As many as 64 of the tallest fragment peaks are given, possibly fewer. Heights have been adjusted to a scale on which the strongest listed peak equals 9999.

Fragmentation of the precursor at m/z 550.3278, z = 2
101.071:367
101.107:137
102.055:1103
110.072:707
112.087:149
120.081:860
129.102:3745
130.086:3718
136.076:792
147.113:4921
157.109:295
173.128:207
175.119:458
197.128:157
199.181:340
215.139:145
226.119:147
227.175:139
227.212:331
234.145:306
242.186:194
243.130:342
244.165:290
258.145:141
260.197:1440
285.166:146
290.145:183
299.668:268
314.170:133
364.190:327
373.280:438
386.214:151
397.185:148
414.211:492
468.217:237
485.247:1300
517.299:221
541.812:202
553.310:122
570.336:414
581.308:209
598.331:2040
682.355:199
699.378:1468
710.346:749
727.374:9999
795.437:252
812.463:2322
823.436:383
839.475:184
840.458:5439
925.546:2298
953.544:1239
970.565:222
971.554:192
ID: EQLRAEILK (medium); or EQRLAEILK (very low)
Observed mass: 1098.641 Da
Fragment matches, assuming the first:
101.071: Q immonium
101.107: K immonium
102.055: a1
112.087: R-NH3 immonium
129.102: y1-H2O
130.086: y1-NH3
147.113: y1
199.181: internal IL-CO
227.175: internal IL
242.186: y2-H2O
260.197: y2
299.668: b5++
314.170: internal AEI
364.190: b6++
373.280: y3
541.812: prec-NH3++
570.336: a5
581.308: b5-NH3
598.331: b5
699.378: a6
710.346: b6-NH3
727.374: b6
812.463: a7
823.436: b7-NH3
840.458: b7
925.546: a8
953.544: b8

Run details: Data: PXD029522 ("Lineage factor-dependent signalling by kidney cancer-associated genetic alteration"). Species: Homo sapiens. Sample details: material: cells; health: clear cell renal cell carcinoma; treatment: anti-PAX8 pull-down. Protease used: trypsin. Tandem mass spectra were obtained on Q Exactive by means of HCD fragmentation.